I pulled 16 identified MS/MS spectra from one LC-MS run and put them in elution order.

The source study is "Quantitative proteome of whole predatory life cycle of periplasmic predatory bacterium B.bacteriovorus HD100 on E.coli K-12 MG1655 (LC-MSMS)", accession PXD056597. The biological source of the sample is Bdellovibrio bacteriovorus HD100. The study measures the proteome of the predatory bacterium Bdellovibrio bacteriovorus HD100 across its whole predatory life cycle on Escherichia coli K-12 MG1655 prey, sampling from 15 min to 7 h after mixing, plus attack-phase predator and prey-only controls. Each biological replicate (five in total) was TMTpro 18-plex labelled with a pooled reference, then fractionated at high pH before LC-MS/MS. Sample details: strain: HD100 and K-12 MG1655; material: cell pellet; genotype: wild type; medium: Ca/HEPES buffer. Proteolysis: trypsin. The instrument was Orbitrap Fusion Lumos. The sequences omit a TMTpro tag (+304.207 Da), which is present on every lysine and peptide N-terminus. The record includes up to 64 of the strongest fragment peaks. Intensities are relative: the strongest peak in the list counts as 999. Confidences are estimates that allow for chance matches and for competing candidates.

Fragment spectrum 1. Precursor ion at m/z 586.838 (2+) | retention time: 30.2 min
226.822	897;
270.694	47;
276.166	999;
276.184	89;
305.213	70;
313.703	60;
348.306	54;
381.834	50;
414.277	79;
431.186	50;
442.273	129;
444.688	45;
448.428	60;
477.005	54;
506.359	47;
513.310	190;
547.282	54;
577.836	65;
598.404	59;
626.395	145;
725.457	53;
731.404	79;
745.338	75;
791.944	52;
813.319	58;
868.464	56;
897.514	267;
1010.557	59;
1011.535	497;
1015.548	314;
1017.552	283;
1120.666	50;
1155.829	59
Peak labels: 276.166 (y2), 547.282 (y5), 731.404 (y7), 442.273 (b1), 513.310 (b2), 626.395 (b3), 725.457 (b4), 897.514 (b6), 431.186 (y4-NH3), 414.277 (a1), 598.404 (a3), 577.836 (p-H2O++), 305.213 (whole tag)
Possible peptides:
#1 HAIVGDTR - fairly high
Modified residues: only the fixed ones
Monoisotopic mass: 1171.6634 Da
Explained intensity: 44%
Species: Bdellovibrio bacteriovorus

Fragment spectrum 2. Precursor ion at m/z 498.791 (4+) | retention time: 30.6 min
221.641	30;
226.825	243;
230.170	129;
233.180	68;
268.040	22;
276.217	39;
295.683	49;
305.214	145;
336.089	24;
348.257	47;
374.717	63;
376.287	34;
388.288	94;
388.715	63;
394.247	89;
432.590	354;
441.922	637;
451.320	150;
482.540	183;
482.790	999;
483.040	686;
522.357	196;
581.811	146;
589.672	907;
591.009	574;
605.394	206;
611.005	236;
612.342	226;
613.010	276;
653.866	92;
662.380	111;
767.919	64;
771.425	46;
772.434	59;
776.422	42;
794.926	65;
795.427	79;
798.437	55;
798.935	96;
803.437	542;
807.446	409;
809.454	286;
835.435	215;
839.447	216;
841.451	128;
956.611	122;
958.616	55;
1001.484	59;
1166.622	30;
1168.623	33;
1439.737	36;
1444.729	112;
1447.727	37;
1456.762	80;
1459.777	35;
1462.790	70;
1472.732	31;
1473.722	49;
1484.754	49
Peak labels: 451.320 (y1), 522.357 (y2), 295.683 (b2++), 776.422 (b4), 388.715 (b4++), 662.380 (b6++), 441.922 (b6+++), 605.394 (y3-CH4SO), 653.866 (b6-NH3++), 482.790 (p-CH4SO++++), 305.214 (whole tag), 483.040 (p-CH4SO++++ iso1)
Possible peptides:
#1 ERGEKDM[+15.9949]AK - fairly high
Modified residues: oxidation on M7
Monoisotopic mass: 1991.1291 Da
Explained intensity: 33%
Species: Bdellovibrio bacteriovorus

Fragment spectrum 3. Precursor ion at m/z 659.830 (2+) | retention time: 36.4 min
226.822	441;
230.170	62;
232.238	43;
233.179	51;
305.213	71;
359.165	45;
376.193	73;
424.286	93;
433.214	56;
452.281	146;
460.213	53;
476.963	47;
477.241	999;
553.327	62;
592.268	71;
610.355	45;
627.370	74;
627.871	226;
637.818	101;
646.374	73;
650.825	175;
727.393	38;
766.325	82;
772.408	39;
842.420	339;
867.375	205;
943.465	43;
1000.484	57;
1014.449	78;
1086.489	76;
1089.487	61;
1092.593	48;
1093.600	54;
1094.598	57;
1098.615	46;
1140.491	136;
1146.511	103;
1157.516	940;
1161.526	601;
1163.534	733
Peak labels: 376.193 (y4), 477.241 (y5), 592.268 (y6), 766.325 (y8), 867.375 (y9), 452.281 (b1), 553.327 (b2), 727.393 (b4), 842.420 (b5), 943.465 (b6), 1000.484 (b7), 359.165 (y4-NH3), 460.213 (y5-NH3), 424.286 (a1), 650.825 (p-H2O++), 305.213 (whole tag)
Possible peptides:
#1 FTSSDTGGSR - high
Modified residues: only the fixed ones
Monoisotopic mass: 1317.6485 Da
Explained intensity: 38%
Species: Bdellovibrio bacteriovorus

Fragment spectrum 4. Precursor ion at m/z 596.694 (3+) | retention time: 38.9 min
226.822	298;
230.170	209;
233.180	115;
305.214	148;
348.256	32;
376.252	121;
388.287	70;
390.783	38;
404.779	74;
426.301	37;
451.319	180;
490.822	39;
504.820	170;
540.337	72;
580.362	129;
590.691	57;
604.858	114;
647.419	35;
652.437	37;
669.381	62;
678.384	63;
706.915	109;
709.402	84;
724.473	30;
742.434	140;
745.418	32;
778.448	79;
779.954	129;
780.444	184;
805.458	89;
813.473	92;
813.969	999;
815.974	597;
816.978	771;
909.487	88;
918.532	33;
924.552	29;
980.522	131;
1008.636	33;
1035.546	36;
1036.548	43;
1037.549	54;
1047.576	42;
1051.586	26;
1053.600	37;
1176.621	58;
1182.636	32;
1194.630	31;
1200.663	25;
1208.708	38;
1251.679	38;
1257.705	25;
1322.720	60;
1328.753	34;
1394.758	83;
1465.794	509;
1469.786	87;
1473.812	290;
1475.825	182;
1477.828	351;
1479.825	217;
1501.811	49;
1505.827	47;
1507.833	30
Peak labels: 451.319 (y1), 580.362 (y2), 709.402 (y3), 780.444 (y4), 909.487 (y5), 980.522 (y6), 706.915 (y7++), 376.252 (b1), 404.779 (b2++), 1008.636 (b4), 504.820 (b4++), 540.337 (b5++), 1208.708 (b6), 604.858 (b6++), 669.381 (b7++), 348.256 (a1), 590.691 (p-H2O+++), 305.214 (whole tag)
Possible peptides:
#1 AKAEAEEK - high
Modified residues: only the fixed ones
Monoisotopic mass: 1787.0610 Da
Explained intensity: 22%
Species: Bdellovibrio bacteriovorus

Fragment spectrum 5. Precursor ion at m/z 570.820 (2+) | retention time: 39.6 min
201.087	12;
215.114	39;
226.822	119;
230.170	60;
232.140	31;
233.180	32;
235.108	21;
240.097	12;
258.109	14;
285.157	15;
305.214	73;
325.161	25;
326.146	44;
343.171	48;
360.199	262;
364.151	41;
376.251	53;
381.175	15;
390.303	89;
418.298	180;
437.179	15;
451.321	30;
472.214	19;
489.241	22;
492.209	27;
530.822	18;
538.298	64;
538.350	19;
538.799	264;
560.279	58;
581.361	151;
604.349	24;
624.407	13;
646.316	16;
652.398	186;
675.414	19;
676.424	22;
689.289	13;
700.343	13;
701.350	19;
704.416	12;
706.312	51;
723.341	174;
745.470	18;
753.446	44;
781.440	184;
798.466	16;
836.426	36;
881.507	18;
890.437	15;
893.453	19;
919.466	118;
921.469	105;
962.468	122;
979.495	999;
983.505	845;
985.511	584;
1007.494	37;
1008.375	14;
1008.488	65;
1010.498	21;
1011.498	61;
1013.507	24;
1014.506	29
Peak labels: 232.140 (y2), 360.199 (y3), 489.241 (y4), 560.279 (y5), 723.341 (y6), 418.298 (b1), 581.361 (b2), 652.398 (b3), 781.440 (b4), 215.114 (y2-NH3), 343.171 (y3-NH3), 472.214 (y4-NH3), 706.312 (y6-NH3), 390.303 (a1), 624.407 (a3), 753.446 (a4), 364.151 (YAE internal), 492.209 (YAEQ internal), 305.214 (whole tag)
Possible peptides:
#1 IYAEQGR - high
Modified residues: only the fixed ones
Monoisotopic mass: 1139.6260 Da
Explained intensity: 29%
Species: Bdellovibrio bacteriovorus

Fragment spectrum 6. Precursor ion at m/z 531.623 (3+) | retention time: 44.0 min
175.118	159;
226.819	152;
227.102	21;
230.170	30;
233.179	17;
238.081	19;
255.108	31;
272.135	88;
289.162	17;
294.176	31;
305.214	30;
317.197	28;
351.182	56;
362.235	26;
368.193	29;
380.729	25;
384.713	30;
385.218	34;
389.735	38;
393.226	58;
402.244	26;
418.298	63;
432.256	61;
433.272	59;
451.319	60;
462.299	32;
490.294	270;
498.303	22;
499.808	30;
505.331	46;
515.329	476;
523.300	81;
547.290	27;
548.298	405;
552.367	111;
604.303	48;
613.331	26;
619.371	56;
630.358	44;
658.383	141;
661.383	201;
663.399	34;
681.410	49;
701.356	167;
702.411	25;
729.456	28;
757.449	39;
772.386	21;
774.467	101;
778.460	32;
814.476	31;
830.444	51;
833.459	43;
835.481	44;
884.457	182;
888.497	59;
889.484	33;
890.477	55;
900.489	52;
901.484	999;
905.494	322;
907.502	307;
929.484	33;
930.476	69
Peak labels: 175.118 (y1), 432.256 (y4), 604.303 (y6), 701.356 (y7), 351.182 (y7++), 772.386 (y8), 418.298 (b1), 505.331 (b2), 619.371 (b3), 702.411 (b4-H2O), 305.214 (whole tag)
Possible peptides:
#1 LSNTTAPGDAVSR - fairly high
Modified residues: only the fixed ones
Monoisotopic mass: 1591.8490 Da
Explained intensity: 12%
Species: Bdellovibrio bacteriovorus

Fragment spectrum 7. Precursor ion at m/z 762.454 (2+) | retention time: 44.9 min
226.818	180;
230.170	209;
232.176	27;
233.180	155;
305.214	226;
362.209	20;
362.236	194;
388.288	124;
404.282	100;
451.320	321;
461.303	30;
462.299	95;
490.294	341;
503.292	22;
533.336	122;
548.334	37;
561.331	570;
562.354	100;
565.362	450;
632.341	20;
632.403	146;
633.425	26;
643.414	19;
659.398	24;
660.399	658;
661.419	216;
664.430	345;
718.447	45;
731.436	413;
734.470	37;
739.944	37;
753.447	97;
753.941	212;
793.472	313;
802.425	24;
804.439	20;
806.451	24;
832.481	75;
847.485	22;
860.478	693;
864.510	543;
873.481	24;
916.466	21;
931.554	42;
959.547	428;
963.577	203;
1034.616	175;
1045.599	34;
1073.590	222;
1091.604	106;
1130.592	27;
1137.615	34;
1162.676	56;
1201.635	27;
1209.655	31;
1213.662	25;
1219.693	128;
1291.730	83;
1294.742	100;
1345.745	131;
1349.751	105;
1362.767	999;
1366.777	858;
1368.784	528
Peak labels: 451.320 (y1), 565.362 (y2), 664.430 (y3), 793.472 (y4), 864.510 (y5), 963.577 (y6), 1034.616 (y7), 1162.676 (y8), 362.236 (b1), 490.294 (b2), 561.331 (b3), 660.399 (b4), 731.436 (b5), 860.478 (b6), 959.547 (b7), 1073.590 (b8), 548.334 (y2-NH3), 847.485 (y5-NH3), 462.299 (a2), 533.336 (a3), 632.403 (a4), 832.481 (a6), 931.554 (a7), 1045.599 (a8), 753.447 (p-H2O++), 753.941 (p-NH3++), 305.214 (whole tag)
Possible peptides:
#1 GQAVAEVNK - high
Modified residues: only the fixed ones
Monoisotopic mass: 1522.8964 Da
Explained intensity: 60%
Species: Bdellovibrio bacteriovorus

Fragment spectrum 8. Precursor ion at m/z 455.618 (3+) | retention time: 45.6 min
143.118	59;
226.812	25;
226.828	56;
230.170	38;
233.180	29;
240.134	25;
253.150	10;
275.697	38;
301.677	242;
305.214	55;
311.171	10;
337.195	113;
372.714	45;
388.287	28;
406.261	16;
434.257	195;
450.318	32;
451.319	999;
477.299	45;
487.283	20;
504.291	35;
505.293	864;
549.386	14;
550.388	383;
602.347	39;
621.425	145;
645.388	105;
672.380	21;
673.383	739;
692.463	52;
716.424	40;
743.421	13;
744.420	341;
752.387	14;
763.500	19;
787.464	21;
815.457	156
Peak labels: 451.319 (y1), 550.388 (y2), 275.697 (y2++), 621.425 (y3), 692.463 (y4), 763.500 (y5), 434.257 (b1), 505.293 (b2), 602.347 (b3), 673.383 (b4), 744.420 (b5), 815.457 (b6), 487.283 (b2-H2O), 406.261 (a1), 477.299 (a2), 645.388 (a4), 716.424 (a5), 787.464 (a6), 240.134 (APA internal), 311.171 (APAA internal), 305.214 (whole tag)
Possible peptides:
#1 EAPAAAVK - high
Modified residues: only the fixed ones
Monoisotopic mass: 1363.8320 Da
Explained intensity: 85%
Species: Bdellovibrio bacteriovorus

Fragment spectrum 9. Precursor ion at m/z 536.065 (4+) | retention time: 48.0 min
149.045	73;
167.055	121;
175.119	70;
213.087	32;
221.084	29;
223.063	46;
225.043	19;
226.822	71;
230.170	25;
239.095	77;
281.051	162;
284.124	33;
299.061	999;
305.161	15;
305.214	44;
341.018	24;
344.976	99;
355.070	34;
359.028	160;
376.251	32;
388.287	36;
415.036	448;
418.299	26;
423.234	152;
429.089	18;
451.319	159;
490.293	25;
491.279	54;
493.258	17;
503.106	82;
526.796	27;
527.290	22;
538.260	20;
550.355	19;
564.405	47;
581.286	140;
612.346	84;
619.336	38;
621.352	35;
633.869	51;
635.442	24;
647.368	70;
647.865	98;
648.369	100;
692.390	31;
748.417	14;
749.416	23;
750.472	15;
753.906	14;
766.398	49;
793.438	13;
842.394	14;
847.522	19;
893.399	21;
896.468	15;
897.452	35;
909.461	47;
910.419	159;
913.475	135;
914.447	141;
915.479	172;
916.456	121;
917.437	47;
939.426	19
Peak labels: 451.319 (y1), 564.405 (y2), 635.442 (y3), 750.472 (y4), 847.522 (y5), 376.251 (b1), 490.293 (b2), 619.336 (b3), 612.346 (b6++), 647.865 (b7++), 753.906 (b9++), 305.214 (whole tag), 648.369 (b7++ iso1)
Possible peptides:
#1 ANEDKGAPDAIK - fairly high
Modified residues: only the fixed ones
Monoisotopic mass: 2140.2310 Da
Explained intensity: 14%
Species: Bdellovibrio bacteriovorus

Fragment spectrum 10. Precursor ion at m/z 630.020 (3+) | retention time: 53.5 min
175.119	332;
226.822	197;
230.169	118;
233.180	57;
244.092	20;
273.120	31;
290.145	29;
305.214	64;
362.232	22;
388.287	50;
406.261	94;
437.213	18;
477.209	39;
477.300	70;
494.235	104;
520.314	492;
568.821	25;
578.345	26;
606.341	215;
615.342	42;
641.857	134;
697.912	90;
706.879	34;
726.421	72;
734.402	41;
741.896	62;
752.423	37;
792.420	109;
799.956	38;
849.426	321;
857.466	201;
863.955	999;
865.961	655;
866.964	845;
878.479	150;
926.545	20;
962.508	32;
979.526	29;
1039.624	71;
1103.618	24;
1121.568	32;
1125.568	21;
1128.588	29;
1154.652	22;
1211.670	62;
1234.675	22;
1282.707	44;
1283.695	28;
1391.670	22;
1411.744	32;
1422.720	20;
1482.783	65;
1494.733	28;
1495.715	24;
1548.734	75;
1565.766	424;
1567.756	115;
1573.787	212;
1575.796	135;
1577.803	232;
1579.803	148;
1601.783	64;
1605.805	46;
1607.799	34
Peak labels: 175.119 (y1), 290.145 (y2), 437.213 (y3), 494.235 (y4), 926.545 (y5), 1039.624 (y6), 520.314 (y6++), 1154.652 (y7), 1211.670 (y8), 1282.707 (y9), 641.857 (y9++), 1411.744 (y10), 1482.783 (y11), 741.896 (y11++), 406.261 (b1), 477.300 (b2), 606.341 (b3), 734.402 (b5), 849.426 (b6), 962.508 (b7), 697.912 (b8++), 726.421 (b9++), 799.956 (b10++), 857.466 (b11++), 273.120 (y2-NH3), 477.209 (y4-NH3), 568.821 (y7-H2O++), 578.345 (a3), 244.092 (AGD internal), 752.423 (KGFD internal), 305.214 (whole tag)
Possible peptides:
#1 TAEAGDLKGFDR - high
Modified residues: only the fixed ones
Monoisotopic mass: 1887.0347 Da
Explained intensity: 37%
Species: Bdellovibrio bacteriovorus

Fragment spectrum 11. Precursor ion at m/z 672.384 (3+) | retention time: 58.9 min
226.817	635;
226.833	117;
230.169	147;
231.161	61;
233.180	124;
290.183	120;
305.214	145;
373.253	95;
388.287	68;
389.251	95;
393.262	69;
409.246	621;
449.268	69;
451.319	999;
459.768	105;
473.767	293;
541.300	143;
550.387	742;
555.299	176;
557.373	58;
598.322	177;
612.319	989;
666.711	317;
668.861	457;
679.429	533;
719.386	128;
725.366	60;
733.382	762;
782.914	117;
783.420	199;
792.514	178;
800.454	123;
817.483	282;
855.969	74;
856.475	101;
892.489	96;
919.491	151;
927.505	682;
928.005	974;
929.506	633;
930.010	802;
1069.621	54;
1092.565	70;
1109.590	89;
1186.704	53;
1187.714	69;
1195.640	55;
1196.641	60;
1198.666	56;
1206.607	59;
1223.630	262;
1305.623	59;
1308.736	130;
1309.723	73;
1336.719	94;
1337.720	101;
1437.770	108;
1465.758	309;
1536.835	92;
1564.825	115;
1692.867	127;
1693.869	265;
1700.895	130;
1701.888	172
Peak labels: 451.319 (y1), 550.387 (y2), 679.429 (y3), 792.514 (y4), 1069.621 (y6), 1198.666 (y7), 231.161 (b1++), 817.483 (b4), 409.246 (b4++), 473.767 (b5++), 1109.590 (b6), 555.299 (b6++), 1223.630 (b7), 612.319 (b7++), 1336.719 (b8), 668.861 (b8++), 1465.758 (b9), 733.382 (b9++), 1564.825 (b10), 782.914 (b10++), 557.373 (b2-NH3), 800.454 (b4-NH3), 929.506 (b5-NH3), 1092.565 (b6-NH3), 1206.607 (b7-NH3), 1195.640 (a7), 1437.770 (a9), 1536.835 (a10), 666.711 (p-NH3+++), 305.214 (whole tag), 783.420 (b10++ iso1), 1196.641 (a7 iso1), 1337.720 (b8 iso1)
Possible peptides:
#1 RLQDEYNLEVK - high
Modified residues: only the fixed ones
Monoisotopic mass: 2014.1344 Da
Explained intensity: 60%
Species: Bdellovibrio bacteriovorus

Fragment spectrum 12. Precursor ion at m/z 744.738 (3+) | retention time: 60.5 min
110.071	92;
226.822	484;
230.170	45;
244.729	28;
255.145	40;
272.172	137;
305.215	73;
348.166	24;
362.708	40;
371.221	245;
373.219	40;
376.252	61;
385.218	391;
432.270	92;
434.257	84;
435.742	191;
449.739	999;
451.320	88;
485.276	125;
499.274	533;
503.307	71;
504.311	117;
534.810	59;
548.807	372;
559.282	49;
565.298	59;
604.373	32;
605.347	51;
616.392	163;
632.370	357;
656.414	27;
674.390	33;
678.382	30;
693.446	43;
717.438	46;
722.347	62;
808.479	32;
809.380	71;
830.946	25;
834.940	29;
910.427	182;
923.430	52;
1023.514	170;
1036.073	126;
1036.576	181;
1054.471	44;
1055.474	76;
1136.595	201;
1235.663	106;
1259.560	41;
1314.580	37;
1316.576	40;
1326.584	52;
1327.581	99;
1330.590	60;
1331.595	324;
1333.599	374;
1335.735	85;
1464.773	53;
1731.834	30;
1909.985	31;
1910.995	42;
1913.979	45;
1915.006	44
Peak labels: 272.172 (y2), 373.219 (y3), 559.282 (y5), 722.347 (y6), 809.380 (y7), 910.427 (y8), 1023.514 (y9), 1136.595 (y10), 1235.663 (y11), 376.252 (b1), 504.311 (b2), 632.370 (b3), 385.218 (b4++), 449.739 (b5++), 499.274 (b6++), 548.807 (b7++), 605.347 (b8++), 255.145 (y2-NH3), 604.373 (a3), 110.071 (H immonium), 305.215 (whole tag)
Possible peptides:
#1 AQQHEVVLLTSYGETPR - high
Modified residues: only the fixed ones
Monoisotopic mass: 2231.1871 Da
Explained intensity: 51%
Species: Bdellovibrio bacteriovorus

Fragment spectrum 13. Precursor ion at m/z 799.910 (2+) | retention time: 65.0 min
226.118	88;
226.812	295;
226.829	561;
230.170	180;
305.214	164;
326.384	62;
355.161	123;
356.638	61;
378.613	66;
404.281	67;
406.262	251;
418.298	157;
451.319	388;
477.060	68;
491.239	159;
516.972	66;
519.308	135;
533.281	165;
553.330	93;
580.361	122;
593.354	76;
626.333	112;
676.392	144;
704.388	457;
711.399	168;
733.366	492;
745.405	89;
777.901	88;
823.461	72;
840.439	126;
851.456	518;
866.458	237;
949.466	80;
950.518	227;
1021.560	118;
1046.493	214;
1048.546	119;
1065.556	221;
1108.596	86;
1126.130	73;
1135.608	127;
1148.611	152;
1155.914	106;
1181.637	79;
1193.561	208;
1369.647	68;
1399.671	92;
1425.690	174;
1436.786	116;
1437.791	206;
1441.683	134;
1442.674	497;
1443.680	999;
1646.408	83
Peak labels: 491.239 (y4), 733.366 (y6), 1046.493 (y9), 1193.561 (y10), 406.262 (b1), 553.330 (b2), 866.458 (b5), 305.214 (whole tag)
Possible peptides:
#1 TFPTDIEMANR - fairly high
Modified residues: only the fixed ones
Monoisotopic mass: 1597.8095 Da
Explained intensity: 18%
Species: Bdellovibrio bacteriovorus

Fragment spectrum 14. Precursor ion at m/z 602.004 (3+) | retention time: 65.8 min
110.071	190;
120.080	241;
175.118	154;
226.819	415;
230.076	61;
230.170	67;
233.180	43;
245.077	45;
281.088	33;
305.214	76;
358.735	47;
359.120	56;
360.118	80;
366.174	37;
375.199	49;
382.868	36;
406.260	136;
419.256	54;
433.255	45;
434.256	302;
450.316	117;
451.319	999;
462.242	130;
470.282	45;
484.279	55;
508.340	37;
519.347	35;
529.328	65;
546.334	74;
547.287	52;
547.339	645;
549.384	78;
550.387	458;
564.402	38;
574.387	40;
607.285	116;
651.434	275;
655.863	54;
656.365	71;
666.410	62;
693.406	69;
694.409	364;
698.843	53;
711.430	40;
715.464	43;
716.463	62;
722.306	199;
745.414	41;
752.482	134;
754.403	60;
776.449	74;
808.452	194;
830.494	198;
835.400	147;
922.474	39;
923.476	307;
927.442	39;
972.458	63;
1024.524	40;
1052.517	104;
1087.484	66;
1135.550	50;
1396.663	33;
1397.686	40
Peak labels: 451.319 (y1), 550.387 (y2), 651.434 (y3), 752.482 (y4), 434.256 (b1), 547.339 (b2), 694.409 (b3), 808.452 (b4), 923.476 (b5), 1052.517 (b6), 547.287 (y7-NH3++), 529.328 (b2-H2O), 1135.550 (b7-H2O), 406.260 (a1), 519.347 (a2), 666.410 (a3), 1024.524 (a6), 230.076 (ND internal), 245.077 (DE internal), 359.120 (NDE internal), 375.199 (LFN internal), 120.080 (F immonium), 305.214 (whole tag)
Possible peptides:
#1 ELFNDETTVK - high
Modified residues: only the fixed ones
Monoisotopic mass: 1802.9911 Da
Explained intensity: 59%
Species: Bdellovibrio bacteriovorus

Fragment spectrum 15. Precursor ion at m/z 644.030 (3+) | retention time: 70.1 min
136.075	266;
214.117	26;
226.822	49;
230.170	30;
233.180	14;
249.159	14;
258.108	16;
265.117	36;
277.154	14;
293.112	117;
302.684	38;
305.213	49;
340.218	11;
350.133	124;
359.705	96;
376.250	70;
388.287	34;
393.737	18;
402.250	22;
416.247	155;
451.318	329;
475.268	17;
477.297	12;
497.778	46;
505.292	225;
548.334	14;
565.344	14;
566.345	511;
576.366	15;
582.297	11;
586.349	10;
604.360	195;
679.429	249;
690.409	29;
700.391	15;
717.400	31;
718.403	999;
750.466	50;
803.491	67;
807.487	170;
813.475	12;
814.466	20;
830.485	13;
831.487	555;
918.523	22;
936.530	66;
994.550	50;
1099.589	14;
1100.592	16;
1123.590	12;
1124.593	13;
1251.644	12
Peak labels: 451.318 (y1), 566.345 (y2), 679.429 (y3), 340.218 (y3++), 750.466 (y4), 807.487 (y5), 936.530 (y6), 1099.589 (y7), 376.250 (b1), 505.292 (b2), 604.360 (b3), 718.403 (b4), 831.487 (b5), 994.550 (b6), 1123.590 (b7), 1251.644 (b9), 548.334 (y2-H2O), 918.523 (y6-H2O), 586.349 (b3-H2O), 700.391 (b4-H2O), 813.475 (b5-H2O), 814.466 (b5-NH3), 477.297 (a2), 576.366 (a3), 690.409 (a4), 803.491 (a5), 214.117 (VN internal), 249.159 (IY-CO internal), 258.108 (EGA internal), 265.117 (YE-CO internal), 277.154 (IY internal), 293.112 (YE internal), 350.133 (YEG internal), 136.075 (Y immonium), 305.213 (whole tag), 1100.592 (y7 iso1), 1124.593 (b7 iso1)
Possible peptides:
#1 AEVNIYEGALDK - high
Modified residues: only the fixed ones
Monoisotopic mass: 1929.0704 Da
Explained intensity: 88%
Species: Bdellovibrio bacteriovorus

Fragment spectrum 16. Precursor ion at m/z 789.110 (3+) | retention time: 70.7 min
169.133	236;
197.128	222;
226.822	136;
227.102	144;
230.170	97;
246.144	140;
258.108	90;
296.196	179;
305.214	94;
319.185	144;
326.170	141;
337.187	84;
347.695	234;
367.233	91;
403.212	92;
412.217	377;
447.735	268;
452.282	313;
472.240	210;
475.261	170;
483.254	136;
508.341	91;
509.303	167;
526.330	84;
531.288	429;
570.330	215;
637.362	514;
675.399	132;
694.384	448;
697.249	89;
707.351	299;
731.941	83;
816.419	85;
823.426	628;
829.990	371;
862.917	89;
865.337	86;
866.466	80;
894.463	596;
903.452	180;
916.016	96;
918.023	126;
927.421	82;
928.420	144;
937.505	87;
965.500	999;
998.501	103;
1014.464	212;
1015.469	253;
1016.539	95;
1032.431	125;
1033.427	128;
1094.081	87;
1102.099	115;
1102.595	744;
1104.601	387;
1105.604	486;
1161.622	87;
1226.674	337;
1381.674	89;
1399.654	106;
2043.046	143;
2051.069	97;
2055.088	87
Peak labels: 531.288 (y4), 816.419 (y7), 903.452 (y8), 1016.539 (y9), 1226.674 (y11), 829.990 (y12++), 916.016 (y14++), 707.351 (b4), 570.330 (b5++), 675.399 (b7++), 731.941 (b8++), 918.023 (b12++), 305.214 (whole tag)
Possible peptides:
#1 TEGDKPILSGIDNLER - fairly high
Modified residues: only the fixed ones
Monoisotopic mass: 2364.3146 Da
Explained intensity: 19%
Species: Bdellovibrio bacteriovorus